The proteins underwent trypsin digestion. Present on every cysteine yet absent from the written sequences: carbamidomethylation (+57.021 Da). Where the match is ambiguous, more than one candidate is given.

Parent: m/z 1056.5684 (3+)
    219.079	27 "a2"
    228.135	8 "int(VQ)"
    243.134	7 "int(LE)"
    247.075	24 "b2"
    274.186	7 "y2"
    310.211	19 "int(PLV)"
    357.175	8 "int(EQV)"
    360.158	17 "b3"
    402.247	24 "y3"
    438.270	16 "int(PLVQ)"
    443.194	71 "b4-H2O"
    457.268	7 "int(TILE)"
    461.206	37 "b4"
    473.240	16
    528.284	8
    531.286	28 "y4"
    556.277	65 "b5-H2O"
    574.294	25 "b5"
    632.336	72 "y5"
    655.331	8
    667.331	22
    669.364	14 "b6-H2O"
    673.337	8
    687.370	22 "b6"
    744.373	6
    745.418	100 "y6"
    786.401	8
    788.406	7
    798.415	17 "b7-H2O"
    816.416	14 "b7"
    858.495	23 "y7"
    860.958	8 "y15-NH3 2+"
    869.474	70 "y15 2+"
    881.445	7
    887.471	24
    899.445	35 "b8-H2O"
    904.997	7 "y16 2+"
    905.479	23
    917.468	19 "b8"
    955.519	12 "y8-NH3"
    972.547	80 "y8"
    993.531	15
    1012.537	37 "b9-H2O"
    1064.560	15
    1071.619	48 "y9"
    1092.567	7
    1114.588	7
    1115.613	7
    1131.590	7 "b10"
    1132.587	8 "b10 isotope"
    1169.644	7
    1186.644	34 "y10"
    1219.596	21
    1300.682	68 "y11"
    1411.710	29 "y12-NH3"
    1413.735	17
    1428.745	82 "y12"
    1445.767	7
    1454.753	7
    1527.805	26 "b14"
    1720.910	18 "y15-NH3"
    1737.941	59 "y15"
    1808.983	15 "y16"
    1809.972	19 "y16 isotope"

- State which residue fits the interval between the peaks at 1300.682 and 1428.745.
  The observed gap, 128.063, agrees with the residue mass of glutamine (Q), 128.059.

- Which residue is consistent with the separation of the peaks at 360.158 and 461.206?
  The step is 101.048; threonine (T) has residue mass 101.048 and matches it.

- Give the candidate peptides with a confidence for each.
  - DMLTILETITDIAPLVQNDVNILTEQVR (confidence 0.99)

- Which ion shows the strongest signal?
  m/z 745.418 corresponds to y6, i.e. the last 6 residues (LTEQVR), charge 1+.

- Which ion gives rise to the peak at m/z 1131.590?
  m/z 1131.590 is due to b10, that is, the first 10 residues (DMLTILETIT), charge 1+.

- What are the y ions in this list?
  y2, y3, y4, y5, y6, y7, y8, y9, y10, y11, y12, y15 and y16.